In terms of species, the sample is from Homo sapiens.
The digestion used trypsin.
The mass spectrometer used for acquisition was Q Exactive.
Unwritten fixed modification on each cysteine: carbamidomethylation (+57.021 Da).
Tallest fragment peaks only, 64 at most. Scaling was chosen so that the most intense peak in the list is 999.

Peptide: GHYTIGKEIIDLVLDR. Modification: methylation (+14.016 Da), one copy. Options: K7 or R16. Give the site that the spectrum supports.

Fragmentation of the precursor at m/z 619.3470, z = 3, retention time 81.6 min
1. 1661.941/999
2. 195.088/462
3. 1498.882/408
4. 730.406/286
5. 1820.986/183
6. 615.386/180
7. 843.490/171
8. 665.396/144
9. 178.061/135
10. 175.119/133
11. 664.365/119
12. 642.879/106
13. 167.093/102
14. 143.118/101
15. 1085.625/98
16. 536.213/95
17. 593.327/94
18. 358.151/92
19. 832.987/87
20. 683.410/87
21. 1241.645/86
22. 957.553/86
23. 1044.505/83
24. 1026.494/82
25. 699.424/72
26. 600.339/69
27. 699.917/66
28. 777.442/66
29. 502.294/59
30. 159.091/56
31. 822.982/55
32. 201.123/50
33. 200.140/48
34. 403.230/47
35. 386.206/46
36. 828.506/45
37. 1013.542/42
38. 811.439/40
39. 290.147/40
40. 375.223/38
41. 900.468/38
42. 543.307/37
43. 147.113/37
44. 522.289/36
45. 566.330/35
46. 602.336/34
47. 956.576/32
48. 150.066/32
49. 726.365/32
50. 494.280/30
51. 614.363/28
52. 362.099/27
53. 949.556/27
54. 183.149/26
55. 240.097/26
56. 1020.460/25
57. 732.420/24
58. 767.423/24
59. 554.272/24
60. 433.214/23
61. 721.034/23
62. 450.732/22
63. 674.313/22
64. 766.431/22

K7 carries the modification: GHYTIGK(+14.02)EIIDLVLDR. It is K7, and not R16, that fits y5 at 615.386, y6 at 730.406 and y7 at 843.490.

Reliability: strong, 90%
Identified fragments: 175.12 is y1, 290.15 is y2, 403.23 is y3, 502.29 is y4, 615.39 is y5, 730.41 is y6, 843.49 is y7, 956.58 is y8, 1085.63 is y9, 543.31 is y9(2+), 614.36 is y10(2+), 642.88 is y11(2+), 699.42 is y12(2+), 1498.88 is y13, 1661.94 is y14, 600.34 is y15(3+), 195.09 is b2, 358.15 is b3, 386.21 is b7(2+), 900.47 is b8, 450.73 is b8(2+), 1013.54 is b9, 1241.65 is b11, 554.27 is b5-18, 167.09 is a2, 200.14 is int(GK(+14.02))